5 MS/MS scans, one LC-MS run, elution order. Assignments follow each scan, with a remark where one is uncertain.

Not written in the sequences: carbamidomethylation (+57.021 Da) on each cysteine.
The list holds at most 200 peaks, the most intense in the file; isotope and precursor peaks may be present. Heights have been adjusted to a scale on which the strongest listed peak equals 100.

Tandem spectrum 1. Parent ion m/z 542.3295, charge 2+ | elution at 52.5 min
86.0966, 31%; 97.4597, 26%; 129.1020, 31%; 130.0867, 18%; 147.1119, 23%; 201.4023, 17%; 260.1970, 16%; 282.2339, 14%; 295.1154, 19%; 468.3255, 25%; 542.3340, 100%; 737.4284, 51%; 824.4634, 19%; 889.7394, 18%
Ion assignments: 147.1119 y(1)+, 260.1970 y(2)+, 468.3255 b(4)+, 737.4284 b(7)+, 824.4634 b(8)+, 129.1020 y(1)-H2O+, 130.0867 y(1)-NH3+, 86.0966 immonium L/I
Sequence: RVIVPGDSLK (fairly confident, 90%)
Mods: none | Precursor neutral mass: 1082.644 Da

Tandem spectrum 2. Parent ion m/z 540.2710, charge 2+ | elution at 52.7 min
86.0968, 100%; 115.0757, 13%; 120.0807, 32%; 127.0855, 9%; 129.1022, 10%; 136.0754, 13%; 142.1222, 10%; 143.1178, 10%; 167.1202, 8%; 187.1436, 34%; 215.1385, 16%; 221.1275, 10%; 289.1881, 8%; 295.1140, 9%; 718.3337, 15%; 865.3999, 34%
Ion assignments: 289.1881 y(3)+, 718.3337 y(7)+, 865.3999 y(8)+, 215.1385 b(2)+, 129.1022 y(1)-H2O+, 187.1436 a(2)+, 86.0968 immonium L/I, 120.0807 immonium F
Sequence: ITFNDAEAAK (fairly confident, 90%)
Mods: none | Precursor neutral mass: 1078.527 Da

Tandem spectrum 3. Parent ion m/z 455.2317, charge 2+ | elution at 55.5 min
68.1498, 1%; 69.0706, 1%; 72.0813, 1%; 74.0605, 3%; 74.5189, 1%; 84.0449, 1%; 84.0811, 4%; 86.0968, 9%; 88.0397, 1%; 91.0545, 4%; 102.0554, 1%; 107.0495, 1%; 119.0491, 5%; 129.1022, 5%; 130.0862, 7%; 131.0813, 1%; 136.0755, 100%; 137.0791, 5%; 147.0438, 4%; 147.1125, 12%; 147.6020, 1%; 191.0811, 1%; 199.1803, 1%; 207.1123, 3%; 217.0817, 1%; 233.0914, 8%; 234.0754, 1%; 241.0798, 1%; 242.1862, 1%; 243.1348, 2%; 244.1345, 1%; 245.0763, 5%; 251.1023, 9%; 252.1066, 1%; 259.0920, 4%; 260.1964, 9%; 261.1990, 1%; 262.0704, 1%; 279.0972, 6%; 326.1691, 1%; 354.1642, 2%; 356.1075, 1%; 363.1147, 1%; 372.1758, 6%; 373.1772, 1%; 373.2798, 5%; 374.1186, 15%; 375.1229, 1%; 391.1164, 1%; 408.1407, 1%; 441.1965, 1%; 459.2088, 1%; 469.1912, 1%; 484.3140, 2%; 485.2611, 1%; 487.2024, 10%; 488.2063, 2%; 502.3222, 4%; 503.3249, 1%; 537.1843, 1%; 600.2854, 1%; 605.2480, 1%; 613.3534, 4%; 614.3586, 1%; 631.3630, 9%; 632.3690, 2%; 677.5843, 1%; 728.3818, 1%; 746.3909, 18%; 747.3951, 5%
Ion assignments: 147.1125 y(1)+, 260.1964 y(2)+, 373.2798 y(3)+, 502.3222 y(4)+, 631.3630 y(5)+, 746.3909 y(6)+, 279.0972 b(2)+, 408.1407 b(3)+, 537.1843 b(4)+, 129.1022 y(1)-H2O+, 130.0862 y(1)-NH3+, 242.1862 y(2)-H2O+, 484.3140 y(4)-H2O+, 613.3534 y(5)-H2O+, 728.3818 y(6)-H2O+, 251.1023 a(2)+, 217.0817 int. DE-CO, 241.0798 int. EE-H2O, 243.1348 int. EL, 245.0763 int. DE, 259.0920 int. EE, 354.1642 int. EEL-H2O, 356.1075 int. DEE-H2O, 372.1758 int. EEL, 374.1186 int. DEE, 485.2611 int. EELI, 487.2024 int. DEEL, 84.0449 immonium E-H2O, 84.0811 immonium K-NH3, 86.0968 immonium L/I, 88.0397 immonium D, 102.0554 immonium E, 136.0755 immonium Y, 137.0791 immonium Y 13C, 252.1066 a(2)+ 13C, 261.1990 y(2)+ 13C, 373.1772 int. EEL 13C, 375.1229 int. DEE 13C, 488.2063 int. DEEL 13C, 503.3249 y(4)+ 13C, 614.3586 y(5)-H2O+ 13C, 632.3690 y(5)+ 13C, 747.3951 y(6)+ 13C
Sequence: YDEELIK (confident, 99%)
Mods: none | Precursor neutral mass: 908.449 Da

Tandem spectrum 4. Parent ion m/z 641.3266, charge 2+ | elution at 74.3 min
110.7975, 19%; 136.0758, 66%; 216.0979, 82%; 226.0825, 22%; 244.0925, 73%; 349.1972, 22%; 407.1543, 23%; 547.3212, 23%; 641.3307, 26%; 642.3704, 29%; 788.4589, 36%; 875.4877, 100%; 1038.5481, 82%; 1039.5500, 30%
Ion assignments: 547.3212 y(5)+, 788.4589 y(8)+, 875.4877 y(9)+, 1038.5481 y(10)+, 244.0925 b(2)+, 407.1543 b(3)+, 226.0825 b(2)-H2O+, 216.0979 a(2)+, 136.0758 immonium Y, 1039.5500 y(10)+ 13C
Sequence: NEYSGALTGLTR (fairly confident, 90%)
Mods: none | Precursor neutral mass: 1280.639 Da

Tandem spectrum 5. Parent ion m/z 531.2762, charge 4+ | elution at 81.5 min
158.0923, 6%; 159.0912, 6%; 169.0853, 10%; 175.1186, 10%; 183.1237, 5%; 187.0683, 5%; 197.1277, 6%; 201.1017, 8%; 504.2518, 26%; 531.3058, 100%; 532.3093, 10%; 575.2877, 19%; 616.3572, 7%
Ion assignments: 175.1186 y(1)+, 504.2518 y(5)+, 575.2877 y(6)+, 616.3572 b(6)+, 158.0923 y(1)-NH3+, 197.1277 int. VP, 159.0912 immonium W
Sequence: GPKPHVPVVAWDTYAGSANR (tentative, 60%)
Precursor neutral mass: 2121.076 Da

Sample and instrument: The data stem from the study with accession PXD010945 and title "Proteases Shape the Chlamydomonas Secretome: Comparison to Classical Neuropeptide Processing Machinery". Taxonomy: Chlamydomonas reinhardtii. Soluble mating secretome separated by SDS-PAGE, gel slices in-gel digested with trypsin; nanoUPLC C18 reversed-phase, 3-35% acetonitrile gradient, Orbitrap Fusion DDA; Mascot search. Sample details: material: soluble secretome of mating gametes; extract: SDS-PAGE gel slice, tryptic digest. Proteins were cut into peptides with trypsin. Measurements were performed with Orbitrap Fusion as the instrument.